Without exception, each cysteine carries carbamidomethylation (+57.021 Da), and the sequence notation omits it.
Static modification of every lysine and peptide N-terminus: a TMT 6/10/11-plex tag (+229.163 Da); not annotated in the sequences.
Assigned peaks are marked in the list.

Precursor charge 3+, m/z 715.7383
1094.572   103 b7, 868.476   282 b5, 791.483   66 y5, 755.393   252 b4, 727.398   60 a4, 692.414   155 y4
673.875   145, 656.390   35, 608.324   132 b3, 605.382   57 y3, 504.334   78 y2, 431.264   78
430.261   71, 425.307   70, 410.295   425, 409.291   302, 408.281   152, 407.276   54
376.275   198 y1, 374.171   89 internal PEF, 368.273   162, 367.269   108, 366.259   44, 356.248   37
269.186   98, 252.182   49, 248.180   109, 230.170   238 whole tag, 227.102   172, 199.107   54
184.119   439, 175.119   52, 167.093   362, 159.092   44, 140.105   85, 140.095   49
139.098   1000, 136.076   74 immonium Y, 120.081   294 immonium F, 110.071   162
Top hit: TYNFLPEFLVSTQK 99%
Modifications: only the fixed ones; Chemical formula: C96[13C]8H159N19[15N]2O27; Calculated monoisotopic mass: 2144.1923 Da; Matched intensity: 32%; Backbone bonds with an ion: 9 of 13; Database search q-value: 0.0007; Source protein: Leukocyte elastase inhibitor (SERPINB1, P30740); Protein positions: 97-110; Organism: Homo sapiens

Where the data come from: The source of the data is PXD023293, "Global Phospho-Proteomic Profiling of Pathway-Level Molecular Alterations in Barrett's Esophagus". The specimen is from Homo sapiens. Sample details: material: esophageal biopsy; multiplexed: Barrett's esophagus, paired adjacent normal and non-Barrett's control biopsies. Proteins were cut into peptides with trypsin. Measured on Q Exactive HF-X. Fragment m/z values are singly charged equivalents where a charge could be assigned, and as recorded otherwise.